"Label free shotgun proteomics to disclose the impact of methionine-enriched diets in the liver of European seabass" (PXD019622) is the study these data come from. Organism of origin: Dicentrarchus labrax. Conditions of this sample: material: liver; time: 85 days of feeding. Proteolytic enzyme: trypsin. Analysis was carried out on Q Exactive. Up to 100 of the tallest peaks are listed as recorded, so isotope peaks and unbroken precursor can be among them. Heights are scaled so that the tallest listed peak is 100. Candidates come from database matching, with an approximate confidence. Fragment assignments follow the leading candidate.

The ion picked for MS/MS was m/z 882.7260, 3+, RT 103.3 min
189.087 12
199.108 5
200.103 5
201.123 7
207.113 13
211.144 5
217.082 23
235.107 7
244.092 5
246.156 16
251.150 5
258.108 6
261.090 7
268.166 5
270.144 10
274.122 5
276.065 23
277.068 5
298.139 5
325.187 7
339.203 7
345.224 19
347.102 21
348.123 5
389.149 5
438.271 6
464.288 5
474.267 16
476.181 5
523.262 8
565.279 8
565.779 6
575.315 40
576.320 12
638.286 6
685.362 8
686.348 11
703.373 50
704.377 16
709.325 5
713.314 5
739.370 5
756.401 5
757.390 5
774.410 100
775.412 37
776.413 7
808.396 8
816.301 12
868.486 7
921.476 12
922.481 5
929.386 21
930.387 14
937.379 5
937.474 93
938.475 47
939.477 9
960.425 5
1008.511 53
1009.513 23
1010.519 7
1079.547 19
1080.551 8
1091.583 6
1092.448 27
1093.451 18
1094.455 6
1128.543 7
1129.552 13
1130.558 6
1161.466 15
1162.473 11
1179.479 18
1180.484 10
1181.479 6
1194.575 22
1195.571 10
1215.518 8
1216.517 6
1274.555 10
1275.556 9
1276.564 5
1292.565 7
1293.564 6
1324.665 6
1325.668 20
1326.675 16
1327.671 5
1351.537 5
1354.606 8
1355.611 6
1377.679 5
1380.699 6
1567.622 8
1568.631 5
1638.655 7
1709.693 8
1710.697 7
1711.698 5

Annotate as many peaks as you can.
246.156 is y2+ +AR, 345.224 is y3+ +V, 474.267 is y4+ +E, 575.315 is y5+ +T, 703.373 is y6+ +Q, 774.410 is y7+ +A, 937.474 is y8+ +Y, 1008.511 is y9+ +A, 1079.547 is y10+ +A, 1194.575 is y11+ +D, 1354.606 is y12+ +C(cam), 217.082 is b2+ +SE, 348.123 is b3+ +M, 816.301 is b7+, 929.386 is b8+ +L, 1092.448 is b9+ +Y, 1179.479 is b10+ +S, 1292.565 is b11+ +L, 1567.622 is b13+ +C(cam)D, 1638.655 is b14+ +A, 1709.693 is b15+ +A, 685.362 is y6-H2O+, 686.348 is y6-NH3+, 756.401 is y7-H2O+, 757.390 is y7-NH3+, 1161.466 is b10-H2O+, 1274.555 is b11-H2O+, 189.087 is a2+, 200.103 is internal AQ, 201.123 is internal SL, 207.113 is internal AY-CO, 235.107 is internal AY, 251.150 is internal HL, 258.108 is internal DAA, 261.090 is internal EM, 274.122 is internal LC(cam), 276.065 is internal C(cam)D, 347.102 is internal C(cam)DA, 389.149 is internal LC(cam)D, 476.181 is internal SLC(cam)D, 277.068 is internal C(cam)D isotope, 576.320 is y5+ isotope, 704.377 is y6+ isotope, 775.412 is y7+ isotope, 776.413 is y7+ 2nd isotope, 930.387 is b8+ isotope, 938.475 is y8+ isotope, 939.477 is y8+ 2nd isotope, 1009.513 is y9+ isotope, 1010.519 is y9+ 2nd isotope, 1080.551 is y10+ isotope, 1093.451 is b9+ isotope, 1094.455 is b9+ 2nd isotope, 1162.473 is b10-H2O+ isotope, 1180.484 is b10+ isotope, 1181.479 is b10+ 2nd isotope, 1195.571 is y11+ isotope, 1275.556 is b11-H2O+ isotope, 1276.564 is b11-H2O+ 2nd isotope, 1293.564 is b11+ isotope, 1355.611 is y12+ isotope, 1568.631 is b13+ isotope, 1710.697 is b15+ isotope, 1711.698 is b15+ 2nd isotope

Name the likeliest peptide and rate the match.
SEMEMAHLYSLC(cam)DAAYAQTEVAR
Certainty: 0.99
Competing matches: nothing close

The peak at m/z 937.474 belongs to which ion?
The m/z 937.474 peak is y8+, meaning the last 8 residues (YAQTEVAR), charge 1+.

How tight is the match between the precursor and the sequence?
The m/z calculates to 882.7259, so the error is +0.1 ppm.